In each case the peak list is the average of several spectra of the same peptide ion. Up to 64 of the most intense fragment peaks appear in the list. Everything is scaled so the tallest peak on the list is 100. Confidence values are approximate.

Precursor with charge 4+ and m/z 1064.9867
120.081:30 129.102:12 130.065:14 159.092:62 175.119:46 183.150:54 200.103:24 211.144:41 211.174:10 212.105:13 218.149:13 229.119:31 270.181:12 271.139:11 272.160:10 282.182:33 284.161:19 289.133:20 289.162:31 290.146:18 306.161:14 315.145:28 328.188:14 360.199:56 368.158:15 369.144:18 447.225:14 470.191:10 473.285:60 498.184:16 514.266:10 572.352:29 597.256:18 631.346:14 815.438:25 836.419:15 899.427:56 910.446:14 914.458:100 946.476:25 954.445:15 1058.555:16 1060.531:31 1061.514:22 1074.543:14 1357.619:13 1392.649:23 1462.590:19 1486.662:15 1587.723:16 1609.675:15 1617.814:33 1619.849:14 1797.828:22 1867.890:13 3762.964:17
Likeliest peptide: Q(pyro)AADEVLAGQHDDEFPLAIWQTGSGTQSNM(ox)NMNEVLANR
Conf.: moderate, 80%
Alternatives: Q(pyro)AADEVLAGQHDDEFPLAIW(ox)QTGSGTQSNMNMNEVLANR (very low, 10%)
Too few site-determining ions to place the modification firmly.
From protein: Fumarate hydratase class II (fumC, P05042); Position in protein: 75-113
Fragment annotation, taking the likeliest candidate: immonium F = 120.081; immonium W = 159.092; y1 = 175.119; internal PLA = 282.182; y2 = 289.162; y3 = 360.199; b4 = 369.144; a5 = 470.191; y4 = 473.285; b5 = 498.184; y5 = 572.352; b6 = 597.256; y7 = 815.438; y8 = 946.476; y9 = 1060.531; b14 = 1462.590; b15 = 1609.675

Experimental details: Sampled organism(s): Escherichia coli. The fragments were produced by HCD.